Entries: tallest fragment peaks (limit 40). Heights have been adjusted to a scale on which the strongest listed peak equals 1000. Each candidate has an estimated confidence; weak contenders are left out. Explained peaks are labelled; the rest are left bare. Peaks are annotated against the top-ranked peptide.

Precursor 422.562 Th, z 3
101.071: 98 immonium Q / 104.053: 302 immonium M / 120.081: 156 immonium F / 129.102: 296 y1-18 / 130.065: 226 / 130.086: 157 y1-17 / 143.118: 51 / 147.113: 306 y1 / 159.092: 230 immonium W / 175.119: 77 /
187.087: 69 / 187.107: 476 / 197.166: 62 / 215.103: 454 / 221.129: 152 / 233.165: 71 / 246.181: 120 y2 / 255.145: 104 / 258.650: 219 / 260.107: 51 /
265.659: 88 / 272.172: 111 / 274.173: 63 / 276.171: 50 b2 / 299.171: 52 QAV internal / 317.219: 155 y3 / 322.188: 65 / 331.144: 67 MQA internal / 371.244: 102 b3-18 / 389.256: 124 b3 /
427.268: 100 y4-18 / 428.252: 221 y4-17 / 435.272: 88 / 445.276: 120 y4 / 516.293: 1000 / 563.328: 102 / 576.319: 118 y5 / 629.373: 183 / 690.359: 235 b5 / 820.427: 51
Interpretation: KFIWDMQAVK - 99%
Backbone bonds with an ion: 7 of 9; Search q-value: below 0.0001; Neutral mass: 1264.664 Da; Residues whose order the peaks leave open: K1-F2, W4-D5

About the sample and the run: The sample originates from Maribacter sp. MAR_2009_72. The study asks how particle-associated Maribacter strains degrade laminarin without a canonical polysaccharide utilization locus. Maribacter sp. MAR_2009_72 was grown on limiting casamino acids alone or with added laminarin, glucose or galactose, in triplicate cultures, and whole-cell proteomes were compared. Cells pelleted, bead-beating lysis, short SDS-PAGE run, in-gel trypsin digestion, C18 desalting; EASY-nLC 1200 with self-packed C18 column, 85 min gradient, Q Exactive HF data-dependent top 15 acquisition, label-free quantification. Experimental condition: strain: MAR_2009_72 (DSM 29384); material: cells; medium: HaHa_100V with 0.3 g/L casamino acids; treatment: galactose; dose: 2 g/L; time: harvest at OD600 0.25. The proteins had been digested by trypsin. These are HCD spectra acquired on Q Exactive HF.